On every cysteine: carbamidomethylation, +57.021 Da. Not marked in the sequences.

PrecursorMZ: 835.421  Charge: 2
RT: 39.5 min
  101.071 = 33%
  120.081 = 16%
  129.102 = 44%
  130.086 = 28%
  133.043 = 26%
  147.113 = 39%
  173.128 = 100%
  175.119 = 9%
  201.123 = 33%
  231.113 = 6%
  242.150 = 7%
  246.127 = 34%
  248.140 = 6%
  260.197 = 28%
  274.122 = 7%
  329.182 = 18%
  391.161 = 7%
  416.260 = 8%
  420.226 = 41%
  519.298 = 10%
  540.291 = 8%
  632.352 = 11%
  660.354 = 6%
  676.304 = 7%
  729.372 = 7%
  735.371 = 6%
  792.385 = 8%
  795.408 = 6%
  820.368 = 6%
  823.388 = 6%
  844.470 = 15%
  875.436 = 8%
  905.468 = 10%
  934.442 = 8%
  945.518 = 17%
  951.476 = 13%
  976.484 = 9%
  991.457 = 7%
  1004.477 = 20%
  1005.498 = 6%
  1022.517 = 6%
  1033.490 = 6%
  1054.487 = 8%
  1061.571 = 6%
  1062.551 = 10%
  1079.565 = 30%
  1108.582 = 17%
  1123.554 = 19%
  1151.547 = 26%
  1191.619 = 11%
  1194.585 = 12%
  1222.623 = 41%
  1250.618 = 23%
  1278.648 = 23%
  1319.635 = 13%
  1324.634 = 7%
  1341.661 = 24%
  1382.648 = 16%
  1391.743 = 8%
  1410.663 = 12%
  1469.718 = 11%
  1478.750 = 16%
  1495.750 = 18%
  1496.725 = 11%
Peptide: SLQFDQREFVCLK (confidence 99%)
Modifications: only the fixed ones
Molecular formula: C74H116N20O22S
Peak labels:
  101.071 = 33% = Q immonium
  120.081 = 16% = F immonium
  129.102 = 44% = y1-H2O
  130.086 = 28% = y1-NH3
  133.043 = 26% = C(cam) immonium
  147.113 = 39% = y1
  173.128 = 100% = a2
  175.119 = 9% = ?
  201.123 = 33% = b2
  231.113 = 6% = ?
  242.150 = 7% = LQ internal
  246.127 = 34% = CL-CO internal
  248.140 = 6% = ?
  260.197 = 28% = y2
  274.122 = 7% = CL internal
  329.182 = 18% = b3
  391.161 = 7% = QFD internal
  416.260 = 8% = ?
  420.226 = 41% = y3
  519.298 = 10% = y4
  540.291 = 8% = y8^2+
  632.352 = 11% = ?
  660.354 = 6% = ?
  676.304 = 7% = ?
  729.372 = 7% = ?
  735.371 = 6% = y11^2+
  792.385 = 8% = ?
  795.408 = 6% = y6
  820.368 = 6% = ?
  823.388 = 6% = ?
  844.470 = 15% = ?
  875.436 = 8% = b7
  905.468 = 10% = ?
  934.442 = 8% = ?
  945.518 = 17% = ?
  951.476 = 13% = ?
  976.484 = 9% = a8
  991.457 = 7% = ?
  1004.477 = 20% = b8
  1005.498 = 6% = ?
  1022.517 = 6% = ?
  1033.490 = 6% = ?
  1054.487 = 8% = ?
  1061.571 = 6% = ?
  1062.551 = 10% = ?
  1079.565 = 30% = y8
  1108.582 = 17% = ?
  1123.554 = 19% = a9
  1151.547 = 26% = b9
  1191.619 = 11% = ?
  1194.585 = 12% = y9
  1222.623 = 41% = a10
  1250.618 = 23% = b10
  1278.648 = 23% = ?
  1319.635 = 13% = ?
  1324.634 = 7% = y10-NH3
  1341.661 = 24% = y10
  1382.648 = 16% = ?
  1391.743 = 8% = ?
  1410.663 = 12% = ?
  1469.718 = 11% = y11
  1478.750 = 16% = ?
  1495.750 = 18% = ?
  1496.725 = 11% = ?

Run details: Conditions of this sample: run type: standard. The spectra were recorded with HCD fragmentation. Origin: chemical peptide synthesis.